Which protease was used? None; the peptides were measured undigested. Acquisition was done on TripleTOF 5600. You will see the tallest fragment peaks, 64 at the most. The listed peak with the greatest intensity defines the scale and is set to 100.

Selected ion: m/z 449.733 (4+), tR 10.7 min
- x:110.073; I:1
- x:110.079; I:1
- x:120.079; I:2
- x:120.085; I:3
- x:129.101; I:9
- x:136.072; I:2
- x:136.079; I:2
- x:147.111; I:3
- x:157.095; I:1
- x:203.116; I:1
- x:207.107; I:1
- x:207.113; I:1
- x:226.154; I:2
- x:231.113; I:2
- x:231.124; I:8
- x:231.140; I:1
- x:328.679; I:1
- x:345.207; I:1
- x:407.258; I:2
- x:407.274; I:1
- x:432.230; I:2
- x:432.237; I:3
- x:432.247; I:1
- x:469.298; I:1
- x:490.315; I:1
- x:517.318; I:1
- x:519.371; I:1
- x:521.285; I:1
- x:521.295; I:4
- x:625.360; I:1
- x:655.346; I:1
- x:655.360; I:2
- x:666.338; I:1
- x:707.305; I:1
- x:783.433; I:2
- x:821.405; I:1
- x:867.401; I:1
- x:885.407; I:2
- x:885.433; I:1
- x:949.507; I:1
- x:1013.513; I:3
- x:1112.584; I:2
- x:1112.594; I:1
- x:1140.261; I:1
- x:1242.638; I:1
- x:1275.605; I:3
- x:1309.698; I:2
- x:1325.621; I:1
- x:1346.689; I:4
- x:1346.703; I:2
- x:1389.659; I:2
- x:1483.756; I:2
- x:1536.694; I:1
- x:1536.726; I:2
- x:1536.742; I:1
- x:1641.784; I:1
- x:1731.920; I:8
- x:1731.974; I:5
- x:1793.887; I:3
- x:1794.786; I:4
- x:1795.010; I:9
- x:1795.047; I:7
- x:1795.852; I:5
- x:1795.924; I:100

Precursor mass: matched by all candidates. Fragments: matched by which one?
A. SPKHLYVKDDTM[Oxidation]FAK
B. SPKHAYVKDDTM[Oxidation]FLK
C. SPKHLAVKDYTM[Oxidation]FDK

B

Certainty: 99%
Fragment ions: 147.111 y1 +K, 407.258 y3 +FL, 655.346 y5 +TM[Oxidation], 885.407 y7 +DD, 1013.513 y8 +K, 1112.584 y9 +V, 1275.605 y10 +Y, 1346.689 y11 +A, 1483.756 y12 +H, 157.095 b3++ +SPK, 521.285 b5 +HA, 783.433 b7 +YV, 1242.638 b11, 1389.659 b12 +M[Oxidation], 1536.726 b13 +F, 129.101 y1-H2O, 821.405 y7-CH4SO, 867.401 y7-H2O, 949.507 y8-CH4SO, 432.237 b4-H2O, 666.338 b6-H2O, 1795.924 precursor, 110.073 immonium H, 120.079 immonium F, 136.079 immonium Y